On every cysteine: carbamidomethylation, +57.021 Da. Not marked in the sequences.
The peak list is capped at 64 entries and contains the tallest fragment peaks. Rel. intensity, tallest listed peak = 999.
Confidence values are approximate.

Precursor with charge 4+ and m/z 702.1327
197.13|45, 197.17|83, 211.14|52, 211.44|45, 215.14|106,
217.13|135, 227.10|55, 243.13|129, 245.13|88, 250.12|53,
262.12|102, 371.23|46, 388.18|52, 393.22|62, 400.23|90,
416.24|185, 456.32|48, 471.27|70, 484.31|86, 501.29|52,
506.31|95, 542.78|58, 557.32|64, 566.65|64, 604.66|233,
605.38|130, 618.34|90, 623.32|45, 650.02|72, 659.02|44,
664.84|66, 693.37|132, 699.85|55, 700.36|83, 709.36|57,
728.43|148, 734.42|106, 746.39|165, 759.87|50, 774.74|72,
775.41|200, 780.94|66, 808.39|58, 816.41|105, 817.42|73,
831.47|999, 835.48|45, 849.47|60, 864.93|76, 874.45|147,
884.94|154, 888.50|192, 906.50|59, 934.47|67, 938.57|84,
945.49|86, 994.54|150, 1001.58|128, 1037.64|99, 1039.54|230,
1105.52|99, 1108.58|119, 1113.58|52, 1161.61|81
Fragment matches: 393.22 y3 +AFR; 506.31 y4 +I; 605.38 y5 +V; 734.42 y6 +E; 831.47 y7 +P; 416.24 y7²⁺; 994.54 y8 +Y; 1108.58 y9 +N; 623.32 y10²⁺ +H; 759.87 y13²⁺ +DTG; 816.41 y14²⁺ +I; 884.94 y15²⁺ +H; 934.47 y16²⁺ +V; 1039.54 y18²⁺ +PL; 693.37 y18³⁺; 1161.61 y20²⁺ +PF; 774.74 y20³⁺; 371.23 b3 +KIE; 484.31 b4 +L; 728.43 b6 +PF; 938.57 b8 +PL; 1037.64 b9 +V; 780.94 b14²⁺; 849.47 b15²⁺ +H; 566.65 b15³⁺; 906.50 b16²⁺ +N; 604.66 b16³⁺; 659.02 b17³⁺ +Y; 456.32 a4; 211.14 int(LP); 215.14 int(IE-CO); 217.13 int(PF-CO); 227.10 int(PE); 243.13 int(IE); 245.13 int(PF)
Candidate sequences:
- KIELPFPLVHIDTGHNYPEVIAFR (99%)
Mods: none
Formula: C133H201N33O34
Theoretical neutral mass: 2804.5014 Da
Precursor mass error: +0.1 ppm
Organism: Cupriavidus necator
Precursor neutral mass: 2804.502 Da
Residues the ladder does not order: K1-E3, P5-F6, P7-L8, D12-G14, A22-R24
Probably mixed in: RFDVSAVLICAGAGAFAPQR (3+, m/z 702.70): 400.23 y3; 471.27 y4; 618.34 y5; 746.39 y7; 775.41 b7; 874.45 y9; 888.50 b8; 945.49 y10; 1001.58 b9; 1105.52 y11

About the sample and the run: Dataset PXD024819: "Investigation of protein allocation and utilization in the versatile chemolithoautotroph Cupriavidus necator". Source species: Cupriavidus necator H16. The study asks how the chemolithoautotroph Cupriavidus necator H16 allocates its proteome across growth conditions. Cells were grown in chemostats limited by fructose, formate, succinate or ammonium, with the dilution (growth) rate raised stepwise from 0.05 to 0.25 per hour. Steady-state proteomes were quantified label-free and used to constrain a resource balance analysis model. enzyme=trypsin. Instrument: Q Exactive HF (fragmentation by HCD).